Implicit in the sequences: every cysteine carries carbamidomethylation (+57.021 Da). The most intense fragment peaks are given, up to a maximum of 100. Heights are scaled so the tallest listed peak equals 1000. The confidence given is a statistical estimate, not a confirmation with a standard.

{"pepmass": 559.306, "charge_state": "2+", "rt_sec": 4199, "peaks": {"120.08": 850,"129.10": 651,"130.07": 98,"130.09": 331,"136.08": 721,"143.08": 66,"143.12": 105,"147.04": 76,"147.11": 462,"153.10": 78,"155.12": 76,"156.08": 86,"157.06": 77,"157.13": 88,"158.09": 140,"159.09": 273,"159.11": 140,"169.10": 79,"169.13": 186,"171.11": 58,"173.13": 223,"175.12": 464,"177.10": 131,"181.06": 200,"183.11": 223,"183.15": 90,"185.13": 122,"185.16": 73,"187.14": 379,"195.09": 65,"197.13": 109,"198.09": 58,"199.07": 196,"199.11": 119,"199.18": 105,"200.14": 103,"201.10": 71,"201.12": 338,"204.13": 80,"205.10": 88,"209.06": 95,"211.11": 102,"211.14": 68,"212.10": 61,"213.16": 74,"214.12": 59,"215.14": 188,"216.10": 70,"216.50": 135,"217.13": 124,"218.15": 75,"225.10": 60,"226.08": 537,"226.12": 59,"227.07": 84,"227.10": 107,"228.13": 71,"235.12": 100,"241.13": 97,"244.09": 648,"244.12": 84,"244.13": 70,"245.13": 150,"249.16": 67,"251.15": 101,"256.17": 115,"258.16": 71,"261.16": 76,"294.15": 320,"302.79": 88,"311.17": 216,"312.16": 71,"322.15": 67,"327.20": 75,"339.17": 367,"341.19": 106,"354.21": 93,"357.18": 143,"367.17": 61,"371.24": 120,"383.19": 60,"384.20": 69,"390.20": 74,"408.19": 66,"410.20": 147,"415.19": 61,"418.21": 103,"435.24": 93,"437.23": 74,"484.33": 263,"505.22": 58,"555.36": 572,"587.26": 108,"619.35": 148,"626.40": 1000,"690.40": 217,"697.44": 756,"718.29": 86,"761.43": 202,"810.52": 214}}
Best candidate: ENLAAAIIM[+15.9949]R
Confidence: confident
PTMs: oxidation on M9 | Molecular formula: C47H84N14O15S | Matched intensity: 37% | Cleavages seen: 7 of 9 | From protein: Ribosomal RNA large subunit methyltransferase K/L (rlmL, B4EVC6) | Location: 175-184 | Taxon: Proteus mirabilis | Order taken from the database: E1-N2, A6-I7
Assigned peaks:
mz,ion
158.09,y1-NH3
175.12,y1
216.10,a2
226.08,b2-H2O
227.07,b2-NH3
244.09,b2
258.16,y2-CH4SO
322.15,y2
339.17,b3-H2O
357.18,b3
371.24,y3-CH4SO
410.20,b4-H2O
418.21,y3-NH3
435.24,y3
484.33,y4-CH4SO
555.36,y5-CH4SO
619.35,y5
626.40,y6-CH4SO
690.40,y6
697.44,y7-CH4SO
761.43,y7
810.52,y8-CH4SO

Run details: The study covers Candida albicans and Proteus mirabilis HI4320. Conditions of this sample: strain: HI4320; medium: KBM cell culture medium; treatment: none (unconditioned medium); time: 5 h. The peptides result from digestion with trypsin. Data acquired on Q Exactive HF.